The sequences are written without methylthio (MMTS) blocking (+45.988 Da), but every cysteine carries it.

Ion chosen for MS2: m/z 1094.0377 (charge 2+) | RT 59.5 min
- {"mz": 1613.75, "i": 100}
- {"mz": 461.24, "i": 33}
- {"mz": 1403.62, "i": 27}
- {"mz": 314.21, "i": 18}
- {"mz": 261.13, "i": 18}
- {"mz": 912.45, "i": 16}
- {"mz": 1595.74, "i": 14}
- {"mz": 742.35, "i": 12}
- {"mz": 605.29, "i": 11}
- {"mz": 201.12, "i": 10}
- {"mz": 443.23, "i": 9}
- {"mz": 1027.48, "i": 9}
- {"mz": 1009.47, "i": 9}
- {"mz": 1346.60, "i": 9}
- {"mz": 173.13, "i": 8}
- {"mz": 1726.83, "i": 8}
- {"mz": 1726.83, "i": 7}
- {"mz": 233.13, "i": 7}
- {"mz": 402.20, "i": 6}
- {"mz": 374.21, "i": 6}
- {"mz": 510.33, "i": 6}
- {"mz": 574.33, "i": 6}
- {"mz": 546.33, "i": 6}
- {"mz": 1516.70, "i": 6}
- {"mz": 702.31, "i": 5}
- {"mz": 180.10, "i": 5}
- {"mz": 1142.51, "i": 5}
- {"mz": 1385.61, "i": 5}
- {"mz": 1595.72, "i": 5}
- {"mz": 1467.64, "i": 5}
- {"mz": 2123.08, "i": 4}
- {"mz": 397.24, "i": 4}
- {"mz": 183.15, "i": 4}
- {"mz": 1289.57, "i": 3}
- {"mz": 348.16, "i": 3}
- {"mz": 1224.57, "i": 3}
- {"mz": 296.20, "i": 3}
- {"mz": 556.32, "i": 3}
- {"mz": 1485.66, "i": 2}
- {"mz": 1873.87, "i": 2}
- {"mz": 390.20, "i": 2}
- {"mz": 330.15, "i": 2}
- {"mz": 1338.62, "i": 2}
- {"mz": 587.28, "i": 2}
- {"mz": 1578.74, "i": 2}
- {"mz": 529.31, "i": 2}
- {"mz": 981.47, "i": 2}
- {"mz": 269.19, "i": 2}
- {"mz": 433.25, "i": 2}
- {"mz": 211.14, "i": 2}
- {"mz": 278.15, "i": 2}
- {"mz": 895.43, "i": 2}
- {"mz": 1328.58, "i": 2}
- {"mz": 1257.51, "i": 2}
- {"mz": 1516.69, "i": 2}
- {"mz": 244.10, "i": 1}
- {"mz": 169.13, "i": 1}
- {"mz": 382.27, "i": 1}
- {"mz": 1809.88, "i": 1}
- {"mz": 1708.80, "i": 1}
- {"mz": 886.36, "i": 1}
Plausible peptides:
- SIIM(ox)LPIGGFDDGLHSQNEK - 99%
Modified residues: oxidation on M4 | Calculated mass: 2186.0678 Da | Precursor error: -3.2 ppm | Matched intensity: 86% | Bond coverage: 14 of 19 | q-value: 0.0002 | Precursor neutral mass: 2186.061 Da | Order not shown by the fragments: S1-I2, G13-L14, S16-Q17, N18-K20
Marked peaks: y3 at 390.20 | y5 at 605.29 | y6 at 742.35 | y8 at 912.45 | y9 at 1027.48 | y10 at 1142.51 | y11 at 1289.57 | y12 at 1346.60 | y13 at 1403.62 | y13++ at 702.31 | y14 at 1516.70 | y15 at 1613.75 | y16 at 1726.83 | y17 at 1873.87 | b2 at 201.12 | b3 at 314.21 | b4 at 461.24 | b5 at 574.33 | y5-H2O at 587.28 | y8-NH3 at 895.43 | y9-H2O at 1009.47 | y12-H2O at 1328.58 | y13-H2O at 1385.61 | y15-H2O at 1595.74 | y17-CH4SO at 1809.88 | b3-H2O at 296.20 | b4-CH4SO at 397.24 | b4-H2O at 443.23 | b5-CH4SO at 510.33 | b5-H2O at 556.32 | a2 at 173.13 | a4 at 433.25 | a5 at 546.33 | internal LP-CO at 183.15 | internal LP at 211.14 | internal IM(ox)-CO at 233.13 | internal IM(ox) at 261.13 | internal IIM(ox) at 374.21

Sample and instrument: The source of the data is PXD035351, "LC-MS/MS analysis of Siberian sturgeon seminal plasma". This one is from Acipenser baerii. Experimental condition: material: seminal plasma; treatment: LH-RH injection. Digest: trypsin. MS instrument: Orbitrap Exploris 480.